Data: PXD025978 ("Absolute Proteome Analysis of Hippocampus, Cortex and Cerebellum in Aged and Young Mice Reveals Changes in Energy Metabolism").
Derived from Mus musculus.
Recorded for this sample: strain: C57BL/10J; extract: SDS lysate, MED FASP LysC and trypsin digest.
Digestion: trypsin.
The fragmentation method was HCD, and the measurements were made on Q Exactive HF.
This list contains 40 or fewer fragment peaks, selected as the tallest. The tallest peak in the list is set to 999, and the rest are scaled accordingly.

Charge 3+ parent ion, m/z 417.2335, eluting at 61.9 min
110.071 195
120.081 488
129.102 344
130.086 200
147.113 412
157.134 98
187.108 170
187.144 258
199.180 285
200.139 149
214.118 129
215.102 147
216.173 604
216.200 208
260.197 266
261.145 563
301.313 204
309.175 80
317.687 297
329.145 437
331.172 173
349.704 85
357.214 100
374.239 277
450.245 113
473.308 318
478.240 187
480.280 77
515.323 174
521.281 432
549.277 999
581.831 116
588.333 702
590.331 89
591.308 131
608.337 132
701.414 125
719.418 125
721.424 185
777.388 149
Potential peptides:
1. SSRFALDVNIK - 99%
Chemical formula: C55H92N16O17 | Share of listed intensity explained: 61% | Protein match: Intermembrane lipid transfer protein VPS13A (Vps13a, Q5H8C4) | Organism: Mus musculus | Observed mass: 1248.679 Da | Order not fixed by the main ion series: S2-R3
Assignments:
b5 549.277
y5 588.333
imm. F 120.081
int. DVN 329.145
a5 521.281
y1 147.113
y1-H2O 129.102
y4 473.308
y3 374.239
y2 260.197
y1-NH3 130.086
b4 478.240
b3 331.172
int. DV-CO 187.108
b7 777.388
int. DV 215.102
int. VN 214.118
y6 701.414
y10^2 581.831
a4 450.245
y3-NH3 357.214